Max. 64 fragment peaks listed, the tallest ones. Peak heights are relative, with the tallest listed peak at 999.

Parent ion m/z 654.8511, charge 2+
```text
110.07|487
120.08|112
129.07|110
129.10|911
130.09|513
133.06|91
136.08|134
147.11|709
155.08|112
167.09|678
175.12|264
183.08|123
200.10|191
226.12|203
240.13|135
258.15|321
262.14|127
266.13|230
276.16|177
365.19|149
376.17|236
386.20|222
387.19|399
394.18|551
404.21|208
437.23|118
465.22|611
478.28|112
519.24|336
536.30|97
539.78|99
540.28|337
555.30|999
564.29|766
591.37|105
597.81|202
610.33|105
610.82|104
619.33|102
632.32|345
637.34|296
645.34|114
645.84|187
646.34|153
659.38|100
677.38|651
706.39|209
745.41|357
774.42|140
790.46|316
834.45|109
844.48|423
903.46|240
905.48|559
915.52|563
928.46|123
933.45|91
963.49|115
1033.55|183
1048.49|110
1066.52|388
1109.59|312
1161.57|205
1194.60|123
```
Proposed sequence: AQH(cam)AVILDQEK [highly likely, 90%]
Modifications: carbamidomethylation on H3
Monoisotopic mass: 1307.6834 Da
Cleavages seen: 10 of 10
Precursor neutral mass: 1307.688 Da
Ions assigned: [(555.30, "y9²⁺"), (129.10, "y1-H2O"), (564.29, "b5"), (147.11, "y1"), (677.38, "b6"), (465.22, "b4"), (915.52, "y8"), (905.48, "b8"), (394.18, "b3"), (130.09, "y1-NH3"), (110.07, "H immonium"), (844.48, "y7"), (387.19, "y3-NH3"), (745.41, "y6"), (632.32, "y5"), (519.24, "y4"), (258.15, "y2-H2O"), (790.46, "b7"), (1109.59, "y9"), (376.17, "b3-H2O"), (266.13, "internal-H(cam)A"), (386.20, "y3-H2O"), (404.21, "y3"), (200.10, "b2"), (645.84, "prec-H2O²⁺"), (276.16, "y2"), (646.34, "prec-NH3²⁺"), (365.19, "internal-H(cam)AV"), (183.08, "b2-NH3"), (437.23, "a4"), (478.28, "internal-H(cam)AVI"), (610.33, "y10-H2O²⁺"), (610.82, "y10-NH3²⁺"), (619.33, "y10²⁺")]

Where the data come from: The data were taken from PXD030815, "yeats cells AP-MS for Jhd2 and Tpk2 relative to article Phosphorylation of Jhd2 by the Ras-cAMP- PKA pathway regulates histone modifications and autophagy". Sample species: Saccharomyces cerevisiae. Sample details: material: affinity-purified protein complexes from cell lysate; medium: YPD rich medium; time: grown to OD600 1.0; extract: anti-FLAG or IgG bead affinity purification, on-bead trypsin digest. enzyme=trypsin. The peptide ions were fragmented by HCD; the mass spectrometer was Q Exactive HF.